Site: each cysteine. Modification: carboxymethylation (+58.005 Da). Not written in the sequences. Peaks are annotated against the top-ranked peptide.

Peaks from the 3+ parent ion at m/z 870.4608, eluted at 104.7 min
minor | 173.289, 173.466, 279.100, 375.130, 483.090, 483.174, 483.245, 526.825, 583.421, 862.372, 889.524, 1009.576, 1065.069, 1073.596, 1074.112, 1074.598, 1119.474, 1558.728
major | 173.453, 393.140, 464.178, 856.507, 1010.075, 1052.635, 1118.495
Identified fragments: 583.421: y5, 856.507: y8, 1052.635: y10, 526.825: y10(2+), 1009.576: y18(2+), 1073.596: y19(2+), 279.100: b2, 393.140: b3, 464.178: b4, 1118.495: b9, 1065.069: y19-NH3(2+), 375.130: b3-H2O
Shortlist:
* (fo)-SYNAQNQQRPLTQPVSGEPLLLK - long shot, 25%
* S(fo)YNAQNQQRPLTQPVSGEPLLLK - long shot, 15%
The doubt is over which residue is modified.
Measured neutral mass: 2608.361 Da

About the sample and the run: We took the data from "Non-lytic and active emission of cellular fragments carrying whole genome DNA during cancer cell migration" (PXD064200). Sample source (organism): Mus musculus. enzyme=trypsin. Acquisition instrument: Orbitrap Fusion.